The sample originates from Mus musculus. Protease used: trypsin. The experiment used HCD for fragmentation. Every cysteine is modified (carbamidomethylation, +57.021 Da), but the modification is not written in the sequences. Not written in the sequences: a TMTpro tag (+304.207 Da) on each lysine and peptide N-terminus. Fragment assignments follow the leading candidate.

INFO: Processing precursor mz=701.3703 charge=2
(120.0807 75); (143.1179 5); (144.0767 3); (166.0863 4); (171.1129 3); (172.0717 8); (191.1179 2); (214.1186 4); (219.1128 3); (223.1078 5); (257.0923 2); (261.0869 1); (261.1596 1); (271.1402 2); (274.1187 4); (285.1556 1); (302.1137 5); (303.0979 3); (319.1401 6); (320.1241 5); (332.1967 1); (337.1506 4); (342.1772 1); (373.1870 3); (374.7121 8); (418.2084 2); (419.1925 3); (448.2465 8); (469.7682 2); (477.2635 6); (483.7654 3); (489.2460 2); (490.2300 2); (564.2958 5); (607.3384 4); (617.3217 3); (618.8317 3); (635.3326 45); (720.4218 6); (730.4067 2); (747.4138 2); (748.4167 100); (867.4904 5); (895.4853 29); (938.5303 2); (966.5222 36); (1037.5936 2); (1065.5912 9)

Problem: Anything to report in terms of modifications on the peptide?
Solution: Nope.

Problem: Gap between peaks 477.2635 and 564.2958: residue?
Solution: Subtraction gives 87.0323, which matches the residue mass of serine (S) (87.0320).

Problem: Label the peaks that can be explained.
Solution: 166.0863 = y1, 223.1078 = y2, 337.1506 = y3, 477.2635 = b2, 564.2958 = b3, 635.3326 = b4, 748.4167 = b5, 895.4853 = b6, 966.5222 = b7, 1065.5912 = b8, 319.1401 = y3-H2O, 320.1241 = y3-NH3, 418.2084 = y4-H2O, 419.1925 = y4-NH3, 490.2300 = y5-NH3, 617.3217 = b4-H2O, 730.4067 = b5-H2O, 607.3384 = a4, 720.4218 = a5, 867.4904 = a6, 938.5303 = a7, 1037.5936 = a8, 143.1179 = internal-AV-CO, 144.0767 = internal-NG-CO, 171.1129 = internal-AV, 172.0717 = internal-NG, 191.1179 = internal-FA-CO, 214.1186 = internal-VN, 219.1128 = internal-FA, 261.1596 = internal-LF, 271.1402 = internal-VNG, 285.1556 = internal-AVN, 332.1967 = internal-ALF, 342.1772 = internal-AVNG, 120.0807 = F immonium

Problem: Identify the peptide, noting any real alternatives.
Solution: GDSALFAVNGF (0.99)

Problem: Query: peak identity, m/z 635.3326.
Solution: m/z 635.3326 is labelled b4, which refers to the first 4 residues (GDSA), charge 1+.

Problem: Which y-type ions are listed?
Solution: y1, y2 and y3.